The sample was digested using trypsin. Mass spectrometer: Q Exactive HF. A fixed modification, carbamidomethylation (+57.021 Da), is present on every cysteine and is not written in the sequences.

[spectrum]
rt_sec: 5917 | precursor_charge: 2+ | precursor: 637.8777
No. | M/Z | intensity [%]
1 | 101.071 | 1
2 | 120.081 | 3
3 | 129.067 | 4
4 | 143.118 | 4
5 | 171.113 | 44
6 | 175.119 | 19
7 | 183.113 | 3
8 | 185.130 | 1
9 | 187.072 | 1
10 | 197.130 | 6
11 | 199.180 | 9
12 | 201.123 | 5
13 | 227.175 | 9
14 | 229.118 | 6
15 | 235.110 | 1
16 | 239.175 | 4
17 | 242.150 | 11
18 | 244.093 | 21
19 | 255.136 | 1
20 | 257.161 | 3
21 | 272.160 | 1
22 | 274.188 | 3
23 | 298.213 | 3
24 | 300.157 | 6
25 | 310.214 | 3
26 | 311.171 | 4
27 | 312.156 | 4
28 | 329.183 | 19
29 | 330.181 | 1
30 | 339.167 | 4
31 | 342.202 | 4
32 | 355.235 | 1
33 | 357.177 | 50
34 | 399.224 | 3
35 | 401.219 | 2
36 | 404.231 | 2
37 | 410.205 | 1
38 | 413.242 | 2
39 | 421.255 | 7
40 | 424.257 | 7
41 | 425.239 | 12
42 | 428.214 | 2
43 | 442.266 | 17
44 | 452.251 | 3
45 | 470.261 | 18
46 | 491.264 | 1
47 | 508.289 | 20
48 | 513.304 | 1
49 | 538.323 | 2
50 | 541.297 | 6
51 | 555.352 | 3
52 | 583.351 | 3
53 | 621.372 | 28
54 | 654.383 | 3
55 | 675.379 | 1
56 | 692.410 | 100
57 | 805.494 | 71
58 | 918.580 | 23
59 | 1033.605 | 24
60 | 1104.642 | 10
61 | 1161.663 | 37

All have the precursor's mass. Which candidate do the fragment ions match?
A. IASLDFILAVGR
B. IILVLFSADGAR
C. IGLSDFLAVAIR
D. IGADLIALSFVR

The peptide is IGADLIALSFVR (D). Ion types: b and y; matched: 4 for A, 3 for B, 4 for C and 17 for D.

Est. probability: 0.99
Peak identities: 101.071 int. GA-CO; 120.081 imm F; 129.067 int. GA; 143.118 a2; 171.113 b2; 175.119 y1; 183.113 int. LS-H2O; 185.130 int. IA; 187.072 int. AD; 199.180 int. LI-CO; 201.123 int. LS; 227.175 int. LI; 229.118 int. DL; 235.110 int. SF; 242.150 b3; 244.093 int. GAD; 257.161 y2-NH3; 272.160 int. ALS; 274.188 y2; 298.213 int. LIA; 300.157 int. ADL; 329.183 a4; 339.167 b4-H2O; 342.202 int. DLI; 357.177 b4; 404.231 y3-NH3; 413.242 int. ADLI; 421.255 y3; 442.266 a5; 452.251 b5-H2O; 470.261 b5; 491.264 y4-NH3; 508.289 y4; 555.352 a6; 583.351 b6; 621.372 y5; 654.383 b7; 675.379 y6-NH3; 692.410 y6; 805.494 y7; 918.580 y8; 1033.605 y9; 1104.642 y10; 1161.663 y11